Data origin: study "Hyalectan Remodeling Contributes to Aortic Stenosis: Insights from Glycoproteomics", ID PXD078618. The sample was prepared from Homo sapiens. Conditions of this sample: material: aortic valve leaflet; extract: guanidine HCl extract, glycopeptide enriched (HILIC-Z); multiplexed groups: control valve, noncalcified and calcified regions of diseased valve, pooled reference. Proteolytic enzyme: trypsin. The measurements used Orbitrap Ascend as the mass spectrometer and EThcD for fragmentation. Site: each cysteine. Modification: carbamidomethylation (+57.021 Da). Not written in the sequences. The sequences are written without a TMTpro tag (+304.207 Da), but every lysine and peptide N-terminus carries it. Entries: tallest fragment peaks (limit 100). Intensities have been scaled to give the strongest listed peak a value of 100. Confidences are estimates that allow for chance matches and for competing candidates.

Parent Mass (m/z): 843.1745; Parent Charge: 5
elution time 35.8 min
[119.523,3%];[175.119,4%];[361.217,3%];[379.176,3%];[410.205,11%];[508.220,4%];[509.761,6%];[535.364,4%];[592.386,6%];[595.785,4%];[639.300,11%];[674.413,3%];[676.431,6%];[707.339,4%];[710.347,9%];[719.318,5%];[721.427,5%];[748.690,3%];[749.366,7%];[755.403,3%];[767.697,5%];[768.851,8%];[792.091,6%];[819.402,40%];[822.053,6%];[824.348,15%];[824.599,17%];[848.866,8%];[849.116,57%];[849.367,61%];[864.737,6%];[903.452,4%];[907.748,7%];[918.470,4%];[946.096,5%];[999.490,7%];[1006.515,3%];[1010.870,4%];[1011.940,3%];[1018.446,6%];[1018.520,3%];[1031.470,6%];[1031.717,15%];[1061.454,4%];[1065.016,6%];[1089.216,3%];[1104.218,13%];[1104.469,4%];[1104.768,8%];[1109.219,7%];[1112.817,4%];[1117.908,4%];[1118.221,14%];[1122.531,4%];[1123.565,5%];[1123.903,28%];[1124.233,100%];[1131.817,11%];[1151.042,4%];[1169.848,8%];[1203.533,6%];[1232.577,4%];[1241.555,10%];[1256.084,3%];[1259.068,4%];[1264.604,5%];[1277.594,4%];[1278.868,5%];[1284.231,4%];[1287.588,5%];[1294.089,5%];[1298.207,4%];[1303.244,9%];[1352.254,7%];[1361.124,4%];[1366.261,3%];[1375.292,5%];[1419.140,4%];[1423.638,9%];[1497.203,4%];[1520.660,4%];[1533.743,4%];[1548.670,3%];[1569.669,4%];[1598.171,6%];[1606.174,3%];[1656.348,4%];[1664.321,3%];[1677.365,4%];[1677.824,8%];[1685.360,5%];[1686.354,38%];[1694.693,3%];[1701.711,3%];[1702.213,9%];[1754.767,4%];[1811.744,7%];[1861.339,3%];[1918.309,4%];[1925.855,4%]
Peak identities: y1 (175.119); c4^2 (361.217); y3 (379.176); y7^2 (410.205); y4 (508.220); c6^2 (509.761); c2 (535.364); c3 (592.386); c8^2 (595.785); c9^2 (639.300); z6+H (707.339); c13^3 (710.347); c10^2 (719.318); c4 (721.427); c14^3 (748.690); y7-CH4SO (755.403); c15^3 (767.697); c11^2 (768.851); y7 (819.402); c16^3 (822.053); c12^2 (848.866); c18^3 (864.737); c19^3 (907.748); y8 (918.470); c20^3 (946.096); c22^3 (1018.446); c6 (1018.520); c23^3 (1061.454); c13^2 (1065.016); c24^3 (1104.469); c14^2 (1122.531); b25^3 (1131.817); c15^2 (1151.042); c26^3 (1169.848); c27^3 (1203.533); c16^2 (1232.577); z20^2 (1259.068); c9 (1277.594); z31^3 (1278.868); c30^3 (1303.244); c31^3 (1352.254); c19^2 (1361.124); y25^2 (1548.670); z26^2 (1598.171); y26^2 (1606.174); y15 (1694.693); c28^2 (1861.339); c29^2 (1925.855)
Match: GRGECHDGSCVCKDGYAGEDCGEEVPTIEGM[Oxidation]R
Confidence in the match: high
Competing matches: none found
PTMs: oxidation on M31 | Formula: C156[13C]14H269N47[15N]4O63S5 | Calculated mass: 4210.8368 Da | Precursor mass error: -0.2 ppm | Backbone bonds with an ion: 29 of 31 | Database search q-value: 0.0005 | Source protein: Tenascin-X (TNXB, P22105) | Location: 725-756 | Organism: Homo sapiens | Measured neutral mass: 4210.836 Da | Order not shown by the fragments: C5-H6, C21-G22